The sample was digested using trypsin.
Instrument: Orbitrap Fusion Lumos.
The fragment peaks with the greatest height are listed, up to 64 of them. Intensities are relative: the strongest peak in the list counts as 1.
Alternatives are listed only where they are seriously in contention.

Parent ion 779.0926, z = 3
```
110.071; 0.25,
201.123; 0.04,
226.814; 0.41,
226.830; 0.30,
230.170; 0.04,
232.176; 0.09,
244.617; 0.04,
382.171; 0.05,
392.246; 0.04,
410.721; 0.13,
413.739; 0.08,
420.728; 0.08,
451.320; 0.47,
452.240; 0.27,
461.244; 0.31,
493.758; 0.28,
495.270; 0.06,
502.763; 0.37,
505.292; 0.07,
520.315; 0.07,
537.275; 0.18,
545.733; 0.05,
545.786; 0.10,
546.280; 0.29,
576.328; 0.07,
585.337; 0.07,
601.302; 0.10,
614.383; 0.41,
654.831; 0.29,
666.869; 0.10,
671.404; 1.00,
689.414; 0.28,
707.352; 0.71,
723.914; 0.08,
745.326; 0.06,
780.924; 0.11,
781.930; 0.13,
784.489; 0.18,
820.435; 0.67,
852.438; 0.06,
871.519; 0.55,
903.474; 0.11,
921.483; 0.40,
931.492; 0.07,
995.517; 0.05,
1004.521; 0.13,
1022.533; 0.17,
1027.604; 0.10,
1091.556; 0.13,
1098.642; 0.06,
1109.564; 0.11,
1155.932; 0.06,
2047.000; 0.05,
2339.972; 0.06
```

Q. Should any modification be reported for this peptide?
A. Yes - a TMTpro tag on the N-terminus and a TMTpro tag on K17.

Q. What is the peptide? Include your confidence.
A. (tmtpro)-AESDITTSQAGVSLGYK(tmtpro)
How sure: confident, 99%

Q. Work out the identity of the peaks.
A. internal SL = 201.123, y1 = 451.320, b2 = 505.292, y2 = 614.383, y3 = 671.404, b4 = 707.352, y4 = 784.489, b5 = 820.435, y5 = 871.519, b6-18 = 903.474, b6 = 921.483, b7-18 = 1004.521, b7 = 1022.533, y7 = 1027.604, b8-18 = 1091.556, y8 = 1098.642, b8 = 1109.564

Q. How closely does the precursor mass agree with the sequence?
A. Since the calculated m/z is 779.0927, the error works out to -0.2 ppm.